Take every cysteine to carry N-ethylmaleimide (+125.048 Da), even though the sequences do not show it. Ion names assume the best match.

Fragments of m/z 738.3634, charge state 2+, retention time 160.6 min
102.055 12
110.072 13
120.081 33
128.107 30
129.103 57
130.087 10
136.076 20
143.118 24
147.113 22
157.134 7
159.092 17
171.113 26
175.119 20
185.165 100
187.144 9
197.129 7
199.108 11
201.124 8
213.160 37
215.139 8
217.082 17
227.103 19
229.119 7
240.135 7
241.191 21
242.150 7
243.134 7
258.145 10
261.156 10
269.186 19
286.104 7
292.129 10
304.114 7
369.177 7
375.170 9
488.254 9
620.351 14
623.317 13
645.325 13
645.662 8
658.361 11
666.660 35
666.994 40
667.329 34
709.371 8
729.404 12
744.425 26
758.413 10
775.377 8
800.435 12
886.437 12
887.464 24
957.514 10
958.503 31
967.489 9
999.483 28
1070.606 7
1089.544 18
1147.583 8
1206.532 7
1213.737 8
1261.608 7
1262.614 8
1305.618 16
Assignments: 147.11 y1, 375.17 y2, 488.25 y3, 658.36 y5, 729.40 y6, 800.44 y7, 887.46 y8, 958.50 y9, 1089.54 y10, 1305.62 y12, 171.11 b2, 258.15 b3, 129.10 y1-H2O, 130.09 y1-NH3, 240.14 b3-H2O, 369.18 b4-H2O, 143.12 a2, 242.15 internal AGL, 102.06 imm(E)
Match: VASEMASAAGLLCK (99%)
Intensity explained: 30%
Bond coverage: 11 of 13
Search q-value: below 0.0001
Residues the ladder does not order: V1-A2, G10-L11

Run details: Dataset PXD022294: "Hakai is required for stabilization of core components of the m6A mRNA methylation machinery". Source species: Drosophila melanogaster. Experimental condition: strain: S2R+; material: cells; genotype: control knockdown (lacZ dsRNA). Proteins were cut into peptides with trypsin. Tandem mass spectra were obtained on Q Exactive Plus by means of HCD fragmentation.